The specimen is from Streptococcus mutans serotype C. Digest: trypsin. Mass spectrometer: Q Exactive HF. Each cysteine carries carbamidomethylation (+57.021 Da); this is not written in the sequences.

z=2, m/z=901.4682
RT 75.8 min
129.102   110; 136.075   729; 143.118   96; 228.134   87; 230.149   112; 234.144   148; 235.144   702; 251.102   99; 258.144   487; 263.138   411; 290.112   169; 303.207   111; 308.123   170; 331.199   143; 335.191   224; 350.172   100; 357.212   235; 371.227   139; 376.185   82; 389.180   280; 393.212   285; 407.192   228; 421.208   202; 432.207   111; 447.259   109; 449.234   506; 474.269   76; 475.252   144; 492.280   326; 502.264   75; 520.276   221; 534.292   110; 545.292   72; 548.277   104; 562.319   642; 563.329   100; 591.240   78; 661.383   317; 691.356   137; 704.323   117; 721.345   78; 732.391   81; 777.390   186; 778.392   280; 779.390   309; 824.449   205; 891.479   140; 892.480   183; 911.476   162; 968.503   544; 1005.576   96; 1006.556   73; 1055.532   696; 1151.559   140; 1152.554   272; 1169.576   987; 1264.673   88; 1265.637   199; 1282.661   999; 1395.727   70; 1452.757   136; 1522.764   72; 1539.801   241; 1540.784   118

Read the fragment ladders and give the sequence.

A neutral mass of 1800.922 Da follows from the precursor at m/z 901.4682 with charge 2+.

y series from the C-terminal end, starting value H2O + H+ (19.018):
y2 234.144: +215.126 = a gap that could be K + S
y3 335.191: +101.047 = T
y4 449.234: +114.043 = N
y5 562.319: +113.085 = L/I
y6 661.383: +99.064 = V
y7 824.449: +163.066 = Y
y8 911.476: +87.027 = S
y9 968.503: +57.027 = G
y10 1055.532: +87.029 = S
y11 1169.576: +114.044 = N
y12 1282.661: +113.085 = L/I
y14 1452.757: +170.096 = a gap that could be A + V, or G + L/I
y15 1539.801: +87.044 = S
The gap from the last y ion to the whole peptide (MH+) is 262.13, which corresponds to a gap that could be V + Y

In the b series, reading runs from the N-terminus and begins at a proton (1.007):
b2 263.138: +262.131 = a gap that could be V + Y
b3 350.172: +87.034 = S
b4 407.192: +57.020 = G
b5 520.276: +113.084 = L/I

Together the steps give <gap 262.131>SGLLNSGSYVLNT<gap 215.126>, with each open stretch written as its mass. Any L could be I.

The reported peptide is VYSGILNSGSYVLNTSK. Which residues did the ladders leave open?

- VY: calculated 262.132, observed 262.131
- SK: calculated 215.127, observed 215.126
The whole peptide comes to 1800.926 Da, against 1800.922 measured.

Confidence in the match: firm, 99%
Fragment assignments:
129.102	y1-H2O+
136.075	immonium Y
228.134	internal LN
234.144	y2+
235.144	a2+
251.102	internal YS
258.144	internal SGI
263.138	b2+
290.112	internal YSG-H2O
308.123	internal YSG
335.191	y3+
350.172	b3+
371.227	internal SGIL
389.180	b4-H2O+
407.192	b4+
421.208	internal YSGI
432.207	y4-NH3+
449.234	y4+
492.280	a5+
502.264	b5-H2O+
520.276	b5+
545.292	y5-NH3+
562.319	y5+
661.383	y6+
824.449	y7+
911.476	y8+
968.503	y9+
1055.532	y10+
1151.559	y11-H2O+
1152.554	y11-NH3+
1169.576	y11+
1265.637	y12-NH3+
1282.661	y12+
1452.757	y14+
1522.764	y15-NH3+
1539.801	y15+